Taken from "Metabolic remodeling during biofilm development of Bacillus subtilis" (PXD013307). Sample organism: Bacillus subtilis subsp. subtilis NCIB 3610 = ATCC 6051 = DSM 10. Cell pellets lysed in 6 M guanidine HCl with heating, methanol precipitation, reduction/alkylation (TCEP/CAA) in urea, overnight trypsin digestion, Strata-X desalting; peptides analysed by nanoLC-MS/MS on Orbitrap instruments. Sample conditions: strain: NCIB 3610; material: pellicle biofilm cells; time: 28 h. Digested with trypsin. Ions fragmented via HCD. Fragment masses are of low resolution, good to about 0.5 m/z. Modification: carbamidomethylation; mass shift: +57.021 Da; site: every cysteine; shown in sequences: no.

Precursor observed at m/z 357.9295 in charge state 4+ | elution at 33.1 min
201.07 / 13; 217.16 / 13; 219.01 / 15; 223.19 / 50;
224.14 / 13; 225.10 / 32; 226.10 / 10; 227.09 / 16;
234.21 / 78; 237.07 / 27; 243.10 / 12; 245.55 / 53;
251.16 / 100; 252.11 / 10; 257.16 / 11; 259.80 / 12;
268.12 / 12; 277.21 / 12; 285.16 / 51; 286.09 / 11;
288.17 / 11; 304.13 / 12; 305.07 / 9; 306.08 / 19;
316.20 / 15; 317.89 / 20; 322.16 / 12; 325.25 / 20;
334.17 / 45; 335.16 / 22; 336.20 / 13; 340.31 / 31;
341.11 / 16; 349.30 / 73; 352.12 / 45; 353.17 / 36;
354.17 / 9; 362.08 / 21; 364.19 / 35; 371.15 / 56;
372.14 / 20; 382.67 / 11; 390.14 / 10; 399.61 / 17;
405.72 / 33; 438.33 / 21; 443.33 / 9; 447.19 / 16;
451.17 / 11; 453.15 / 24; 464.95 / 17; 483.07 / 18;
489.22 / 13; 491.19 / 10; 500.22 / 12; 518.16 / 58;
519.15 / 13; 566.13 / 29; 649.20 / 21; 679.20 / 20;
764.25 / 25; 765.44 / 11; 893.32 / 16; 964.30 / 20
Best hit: TIHIAEDMFHSK
Estimated confidence: secure
Mods: none
Chemical formula: C63H97N17O19S
Intensity explained: 29%
From protein: Anthranilate synthase component 1 (trpE, P03963)
Organism: Bacillus subtilis
Precursor neutral mass: 1427.689 Da
Order taken from the database: T1-I2, S11-K12
Assigned peaks:
- y(2), 234.21
- y(4), 518.16
- y(3), 371.15
- b(3), 352.12
- y(10)+++, 405.72
- y(6), 764.25
- y(5), 649.20
- y(5)++, 325.25
- y(8), 964.30
- y(3) iso1, 372.14
- y(7), 893.32
- y(4) iso1, 519.15
- y(4)-H2O, 500.22
- y(6) iso1, 765.44
- y(6)++, 382.67